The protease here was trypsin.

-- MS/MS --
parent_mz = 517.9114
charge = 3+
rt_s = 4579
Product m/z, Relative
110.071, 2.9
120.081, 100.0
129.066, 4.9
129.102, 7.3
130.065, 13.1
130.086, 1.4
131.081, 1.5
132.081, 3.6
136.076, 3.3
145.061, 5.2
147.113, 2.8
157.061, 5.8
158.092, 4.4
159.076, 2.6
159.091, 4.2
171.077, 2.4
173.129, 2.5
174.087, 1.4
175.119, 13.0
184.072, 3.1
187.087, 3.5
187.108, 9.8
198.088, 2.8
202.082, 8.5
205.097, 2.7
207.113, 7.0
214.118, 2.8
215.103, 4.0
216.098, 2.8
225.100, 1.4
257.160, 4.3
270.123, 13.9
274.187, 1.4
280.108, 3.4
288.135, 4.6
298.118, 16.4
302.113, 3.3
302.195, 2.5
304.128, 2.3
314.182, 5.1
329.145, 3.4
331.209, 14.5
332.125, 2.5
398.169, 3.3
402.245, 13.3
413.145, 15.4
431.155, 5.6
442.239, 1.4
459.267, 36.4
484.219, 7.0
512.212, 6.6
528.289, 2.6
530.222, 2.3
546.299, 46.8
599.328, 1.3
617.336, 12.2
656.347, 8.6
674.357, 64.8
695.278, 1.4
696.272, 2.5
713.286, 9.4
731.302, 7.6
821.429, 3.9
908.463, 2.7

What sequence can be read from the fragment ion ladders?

The precursor, m/z 517.9114 with charge state 3+, has neutral mass 1550.712 Da.

Starting from water plus a proton (19.018), the y series reads from the C-terminus:
y1 175.119: +156.101 = R
y2 274.187: +99.068 = V
y3 331.209: +57.022 = G
y4 402.245: +71.036 = A
y5 459.267: +57.022 = G
y6 546.299: +87.032 = S
y7 617.336: +71.037 = A
y8 674.357: +57.021 = G
y9 821.429: +147.072 = F
y10 908.463: +87.034 = S
Subtracting the last y ion from MH+: 643.26 = a gap (residues unknown)

Reading the b ions from the N-terminus, with a proton (1.007) as the start:
b ion 431.155: +430.148 = a gap (residues unknown)
b ion 530.222: +99.067 = V
b ion 731.302: +201.080 = maybe N + S; order not shown

From b 530.222, y 908.463 and the neutral mass: 114.04 = N

Sequence with mass gaps: [430.148]VNSFGASGAGVR.

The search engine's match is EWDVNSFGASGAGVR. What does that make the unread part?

EWD weighs 430.149, for the gap of 430.148.
Whole peptide: calculated 1550.711 Da, measured 1550.712.

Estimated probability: 0.99
Peak annotations: [(120.08, "imm(F)"), (129.07, "int. GA"), (131.08, "int. AS-CO"), (145.06, "int. SG"), (158.09, "y1-NH3"), (159.08, "int. AS"), (159.09, "imm(W)"), (174.09, "int. NS-CO"), (175.12, "y1"), (184.07, "int. NS-H2O"), (187.11, "int. DV-CO"), (198.09, "int. GAS-H2O"), (202.08, "int. NS"), (205.10, "int. FG"), (214.12, "int. VN"), (215.10, "int. DV"), (216.10, "int. GAS"), (257.16, "y2-NH3"), (274.19, "y2"), (288.14, "a2"), (298.12, "b2-H2O"), (302.11, "int. WD"), (314.18, "y3-NH3"), (329.15, "int. DVN"), (331.21, "y3"), (402.25, "y4"), (413.15, "b3-H2O"), (431.16, "b3"), (442.24, "y5-NH3"), (459.27, "y5"), (512.21, "b4-H2O"), (528.29, "y6-H2O"), (530.22, "b4"), (546.30, "y6"), (599.33, "y7-H2O"), (617.34, "y7"), (656.35, "y8-H2O"), (674.36, "y8"), (713.29, "b6-H2O"), (731.30, "b6"), (821.43, "y9"), (908.46, "y10")]